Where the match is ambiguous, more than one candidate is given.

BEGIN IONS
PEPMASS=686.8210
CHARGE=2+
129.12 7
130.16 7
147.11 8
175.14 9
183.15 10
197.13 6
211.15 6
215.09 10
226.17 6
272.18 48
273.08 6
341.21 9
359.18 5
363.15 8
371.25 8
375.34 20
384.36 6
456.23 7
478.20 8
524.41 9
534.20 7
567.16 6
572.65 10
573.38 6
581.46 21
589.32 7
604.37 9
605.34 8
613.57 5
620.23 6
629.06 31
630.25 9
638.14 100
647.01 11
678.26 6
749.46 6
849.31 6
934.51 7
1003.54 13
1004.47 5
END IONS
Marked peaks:
y1	175.14
y2	272.18
b2	211.15
b8	934.51
y3-H3PO4	341.21
y4-H3PO4	456.23
y6-H3PO4	749.46
y6-H3PO4++	375.34
y10-H3PO4++	581.46
b9-H3PO4	1003.54
a2	183.15
precursor-H3PO4++	638.14
b9-H3PO4 M+1	1004.47
Leading candidate: LPSLDHRDS[Phospho]PR
Reliability: high
Modified residues: phosphorylation on S9
Formula: C54H90N19O21P
Precursor mass error: -1.6 ppm
From protein: Rho guanine nucleotide exchange factor 17 (Arhgef17, Q80U35)
Residues: 1997-2007
Organism: Mus musculus
Measured neutral mass: 1371.627 Da
Order not shown by the fragments: L1-P2, S3-D8

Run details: Organism: Mus musculus. Analysis was carried out on Orbitrap Fusion Lumos. Fragment tolerance: 0.5 m/z.